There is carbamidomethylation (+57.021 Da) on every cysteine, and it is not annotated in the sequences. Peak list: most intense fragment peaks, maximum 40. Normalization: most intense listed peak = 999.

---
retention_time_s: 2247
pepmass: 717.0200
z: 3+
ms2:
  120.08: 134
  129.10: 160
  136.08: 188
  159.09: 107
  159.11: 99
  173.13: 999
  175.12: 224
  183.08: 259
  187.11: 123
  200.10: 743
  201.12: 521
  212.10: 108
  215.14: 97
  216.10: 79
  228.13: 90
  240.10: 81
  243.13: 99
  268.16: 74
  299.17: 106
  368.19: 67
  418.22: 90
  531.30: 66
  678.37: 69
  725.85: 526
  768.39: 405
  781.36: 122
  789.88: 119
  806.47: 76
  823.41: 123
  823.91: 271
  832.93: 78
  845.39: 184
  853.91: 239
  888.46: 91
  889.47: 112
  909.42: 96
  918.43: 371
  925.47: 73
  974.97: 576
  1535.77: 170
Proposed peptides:
1) TVIEQQPVLCEVFCRDR (90%)
Chemical formula: C91H149N27O29S2
Monoisotopic mass: 2148.0456 Da
Residues whose order the peaks leave open: T1-V2, P7-D16
Fragment matches:
* 120.08 = immonium F
* 173.13 = a2
* 175.12 = y1
* 201.12 = b2
* 215.14 = internal-IE-CO
* 243.13 = internal-IE
* 725.85 = y11(2+)
* 781.36 = y12-NH3(2+)
* 789.88 = y12(2+)
* 845.39 = y13-NH3(2+)
* 853.91 = y13(2+)
* 909.42 = y14-H2O(2+)
* 918.43 = y14(2+)
* 974.97 = y15(2+)

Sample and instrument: Sample: Homo sapiens. Experimental condition: material: urine; clinical group: healthy; extract: protein fraction (ultrafiltration retentate, digested); fraction: fraction 6; method: LC-MS/MS, Q Exactive. Precursor fragmentation: HCD.